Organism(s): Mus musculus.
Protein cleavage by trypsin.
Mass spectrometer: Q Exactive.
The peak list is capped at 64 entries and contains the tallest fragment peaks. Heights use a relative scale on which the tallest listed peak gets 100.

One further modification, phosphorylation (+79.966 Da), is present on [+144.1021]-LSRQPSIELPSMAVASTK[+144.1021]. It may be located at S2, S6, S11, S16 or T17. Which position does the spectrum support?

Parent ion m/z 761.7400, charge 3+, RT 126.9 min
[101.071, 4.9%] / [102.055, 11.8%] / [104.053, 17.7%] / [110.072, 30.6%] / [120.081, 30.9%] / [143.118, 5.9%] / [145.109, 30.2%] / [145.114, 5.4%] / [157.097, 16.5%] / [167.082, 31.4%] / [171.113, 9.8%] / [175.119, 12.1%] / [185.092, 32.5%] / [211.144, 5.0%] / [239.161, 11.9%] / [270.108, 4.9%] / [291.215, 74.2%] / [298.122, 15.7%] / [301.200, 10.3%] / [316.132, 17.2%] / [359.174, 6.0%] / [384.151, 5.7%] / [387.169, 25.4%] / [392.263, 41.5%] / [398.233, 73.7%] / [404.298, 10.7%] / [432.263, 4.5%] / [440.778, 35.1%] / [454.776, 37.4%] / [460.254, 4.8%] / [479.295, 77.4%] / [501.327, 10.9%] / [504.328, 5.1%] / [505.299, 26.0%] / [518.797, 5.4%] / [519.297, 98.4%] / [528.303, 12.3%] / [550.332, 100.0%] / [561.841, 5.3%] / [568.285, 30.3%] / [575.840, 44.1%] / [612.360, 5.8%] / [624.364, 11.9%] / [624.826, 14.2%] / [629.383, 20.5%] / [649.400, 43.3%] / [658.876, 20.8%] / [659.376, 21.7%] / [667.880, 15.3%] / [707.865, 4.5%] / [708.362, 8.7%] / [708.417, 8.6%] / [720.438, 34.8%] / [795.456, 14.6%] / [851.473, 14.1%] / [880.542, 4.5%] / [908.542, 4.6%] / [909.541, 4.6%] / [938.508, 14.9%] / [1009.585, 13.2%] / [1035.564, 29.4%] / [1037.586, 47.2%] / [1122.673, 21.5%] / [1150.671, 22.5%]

ion(s): b3 at 501.327 and b4 at 629.383 | fits: S6 | does not fit: S2. The fragment evidence, b8(2+) at 568.285, y8 at 938.508 and y9 at 1035.564, agrees with S6 but not with S11. S6 fits y3 at 479.295, y4 at 550.332 and y5 at 649.400; the alternative, S16, fails to. The modification is on S6: [+144.1021]-LSRQPS[+79.9663]IELPSMAVASTK[+144.1021].

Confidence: confident
Peak annotations:
101.071 → Imm-Q
102.055 → Imm-E
104.053 → Imm-M
143.118 → internal-AV-CO
145.109 → tag ion
157.097 → internal-PS-CO
167.082 → internal-PS-H2O
171.113 → internal-AV
185.092 → internal-PS
211.144 → internal-LP
291.215 → y1
298.122 → internal-PSM-H2O
316.132 → internal-PSM
387.169 → internal-PSMA
392.263 → y2
398.233 → b6-H3PO4(2+)
454.776 → b7-H3PO4(2+)
479.295 → y3
501.327 → b3
519.297 → b8-H3PO4(2+)
550.332 → y4
568.285 → b8(2+)
575.840 → b9-H3PO4(2+)
612.360 → b4-NH3
624.364 → b10-H3PO4(2+)
624.826 → b9(2+)
629.383 → b4
649.400 → y5
667.880 → b11-H3PO4(2+)
707.865 → b11-H2O(2+)
708.362 → b11-NH3(2+)
720.438 → y6
795.456 → b6-H3PO4
851.473 → y7
908.542 → b7-H3PO4
909.541 → b7-H3PO4 M+1
938.508 → y8
1035.564 → y9
1037.586 → b8-H3PO4
1150.671 → b9-H3PO4